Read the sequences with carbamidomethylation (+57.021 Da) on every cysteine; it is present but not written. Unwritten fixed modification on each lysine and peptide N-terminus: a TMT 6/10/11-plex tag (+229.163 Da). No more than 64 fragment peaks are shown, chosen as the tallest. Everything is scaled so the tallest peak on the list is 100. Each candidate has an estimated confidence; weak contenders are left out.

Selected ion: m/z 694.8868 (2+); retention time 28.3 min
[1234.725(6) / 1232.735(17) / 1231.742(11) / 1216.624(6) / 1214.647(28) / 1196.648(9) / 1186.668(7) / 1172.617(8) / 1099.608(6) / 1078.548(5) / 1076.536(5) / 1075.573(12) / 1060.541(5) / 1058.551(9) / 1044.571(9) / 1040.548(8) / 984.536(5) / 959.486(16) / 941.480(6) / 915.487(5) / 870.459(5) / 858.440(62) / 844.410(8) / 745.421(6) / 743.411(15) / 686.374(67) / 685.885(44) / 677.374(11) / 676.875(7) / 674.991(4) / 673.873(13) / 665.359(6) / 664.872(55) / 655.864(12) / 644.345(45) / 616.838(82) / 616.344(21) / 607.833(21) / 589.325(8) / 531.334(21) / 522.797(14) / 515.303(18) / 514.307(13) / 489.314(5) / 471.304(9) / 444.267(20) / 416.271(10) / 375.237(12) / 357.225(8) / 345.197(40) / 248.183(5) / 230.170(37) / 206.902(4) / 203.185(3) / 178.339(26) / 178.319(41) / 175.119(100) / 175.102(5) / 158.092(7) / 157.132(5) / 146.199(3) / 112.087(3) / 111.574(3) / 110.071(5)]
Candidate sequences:
- DVAEVDTVRR, 0.99
Modifications: only the fixed ones | Theoretical neutral mass: 1387.7622 Da | Cleavages seen: 9 of 9 | Source protein: Plectin (PLEC, Q15149) | Position in protein: 3146-3155 | Order taken from the database: none
Identified fragments: 112.087 Imm-R-NH3, 158.092 y1-NH3, 175.119 y1, 230.170 cleaved tag, 345.197 b1, 357.225 internal TVR, 416.271 a2, 444.267 b2, 514.307 y4-NH3, 515.303 b3, 522.797 y9++, 531.334 y4, 607.833 b9++, 644.345 b4, 685.885 precursor-H2O++, 686.374 precursor-NH3++, 743.411 b5, 745.421 y6, 858.440 b6, 941.480 b7-H2O, 959.486 b7, 1040.548 b8-H2O, 1044.571 y9, 1058.551 b8, 1186.668 a9, 1196.648 b9-H2O, 1214.647 b9

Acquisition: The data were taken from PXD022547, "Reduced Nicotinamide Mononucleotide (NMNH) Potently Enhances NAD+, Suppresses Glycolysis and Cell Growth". The sample was sourced from Homo sapiens. Experimental condition: material: cultured cells. Cleavage enzyme: trypsin. MS instrument: Orbitrap Fusion Lumos | fragmentation: HCD.